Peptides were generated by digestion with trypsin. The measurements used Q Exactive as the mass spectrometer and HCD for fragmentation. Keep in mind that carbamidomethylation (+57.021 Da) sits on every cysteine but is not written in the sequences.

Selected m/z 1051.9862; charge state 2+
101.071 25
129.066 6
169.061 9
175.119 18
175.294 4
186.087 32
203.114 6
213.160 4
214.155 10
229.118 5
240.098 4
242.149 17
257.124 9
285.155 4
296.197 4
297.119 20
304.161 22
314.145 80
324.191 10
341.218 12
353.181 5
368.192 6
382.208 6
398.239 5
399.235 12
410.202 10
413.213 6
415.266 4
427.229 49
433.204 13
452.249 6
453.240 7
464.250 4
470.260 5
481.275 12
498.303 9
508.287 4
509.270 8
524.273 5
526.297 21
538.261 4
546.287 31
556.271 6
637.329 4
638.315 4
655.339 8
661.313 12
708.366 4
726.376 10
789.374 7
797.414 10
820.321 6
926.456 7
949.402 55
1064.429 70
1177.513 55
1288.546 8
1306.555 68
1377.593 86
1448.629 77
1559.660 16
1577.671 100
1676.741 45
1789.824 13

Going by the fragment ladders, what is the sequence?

A precursor at m/z 1051.9862 with charge 2+ means a neutral mass of 2101.958 Da.

The y series goes from the C-terminus, and its starting value is water plus a proton (19.018):
y1 175.119: +156.101 = R
y2 304.161: +129.042 = E
y3 433.204: +129.043 = E
y4 546.287: +113.083 = L/I
y5 661.313: +115.026 = D
y6 789.374: +128.061 = Q
y7 949.402: +160.028 = C(+57.02)
y8 1064.429: +115.027 = D
y9 1177.513: +113.084 = L/I
y10 1306.555: +129.042 = E
y11 1377.593: +71.038 = A
y12 1448.629: +71.036 = A
y13 1577.671: +129.042 = E
y14 1676.741: +99.070 = V
y15 1789.824: +113.083 = L/I
Delta mass, final y ion to intact peptide (MH+): 313.14 = a gap, not read here

b ladder as read from the N-terminus, with a proton (1.007) as the base:
b2 186.087: +185.080 = a mass that would fit A + N, or G + Q
b3 314.145: +128.058 = Q
b4 427.229: +113.084 = L/I
b5 526.297: +99.068 = V
b6 655.339: +129.042 = E
b7 726.376: +71.037 = A
b8 797.414: +71.038 = A
b9 926.456: +129.042 = E

That gives [gap 185.080]QLVEAAELDCQDLEER; these steps do not settle the rest. L is written for L/I.

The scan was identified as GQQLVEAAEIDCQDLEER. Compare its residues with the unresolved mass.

GQ weighs 185.080, for the gap of 185.080.
The peptide's calculated mass is 2101.959 Da.

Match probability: 99%
Peak assignments: 1577.671: y13+, 1377.593: y11+, 314.145: b3+, 1448.629: y12+, 1064.429: y8+, 1306.555: y10+, 1177.513: y9+, 949.402: y7+, 427.229: b4+, 1676.741: y14+, 186.087: b2+, 546.287: y4+, 101.071: immonium Q, 304.161: y2+, 526.297: b5+, 297.119: b3-NH3+, 175.119: y1+, 242.149: internal-QL, 1559.660: y13-H2O+, 1789.824: y15+, 433.204: y3+, 341.218: internal-QLV, 661.313: y5+, 399.235: a4+, 214.155: internal-QL-CO, 410.202: b4-NH3+, 797.414: b8+, 726.376: b7+, 498.303: a5+, 257.124: internal-QQ, 169.061: b2-NH3+, 655.339: b6+, 1288.546: y10-H2O+, 509.270: b5-NH3+, 926.456: b9+, 789.374: y6+, 229.118: internal-VE, 470.260: internal-QLVE, 508.287: b5-H2O+, 213.160: internal-LV, 708.366: b7-H2O+, 638.315: b6-NH3+, 637.329: b6-H2O+